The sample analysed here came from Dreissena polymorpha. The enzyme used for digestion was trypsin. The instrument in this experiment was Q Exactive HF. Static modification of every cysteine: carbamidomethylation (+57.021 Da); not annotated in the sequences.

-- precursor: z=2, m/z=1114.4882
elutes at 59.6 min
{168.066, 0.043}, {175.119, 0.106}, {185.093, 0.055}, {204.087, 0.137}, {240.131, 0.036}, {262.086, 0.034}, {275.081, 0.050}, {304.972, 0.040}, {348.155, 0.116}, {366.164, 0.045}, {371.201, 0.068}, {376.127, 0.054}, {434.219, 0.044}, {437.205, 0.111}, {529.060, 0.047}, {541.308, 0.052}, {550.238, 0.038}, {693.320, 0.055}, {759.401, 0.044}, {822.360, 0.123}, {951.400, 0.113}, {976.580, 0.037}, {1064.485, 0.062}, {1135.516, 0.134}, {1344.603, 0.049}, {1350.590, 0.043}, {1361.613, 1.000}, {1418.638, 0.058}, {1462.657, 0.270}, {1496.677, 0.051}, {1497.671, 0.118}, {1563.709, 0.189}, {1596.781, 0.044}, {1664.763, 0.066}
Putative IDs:
  TSTCNTTTPEALEEMQQMR, 0.99
Modified residues: only the fixed ones
Elemental formula: C87H146N26O36S3
Monoisotopic mass: 2226.9555 Da
Error: +2.8 ppm
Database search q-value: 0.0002
Neutral mass: 2226.962 Da
Fragment assignments:
1361.613  y11
1462.657  y12
1563.709  y13
1135.516  y9
822.360  y6
951.400  y7
175.119  y1
1664.763  y14
1064.485  y8
693.320  y5
376.127  int(TCN)
275.081  int(CN)
1344.603  y11-NH3
434.219  y3
262.086  int(TC)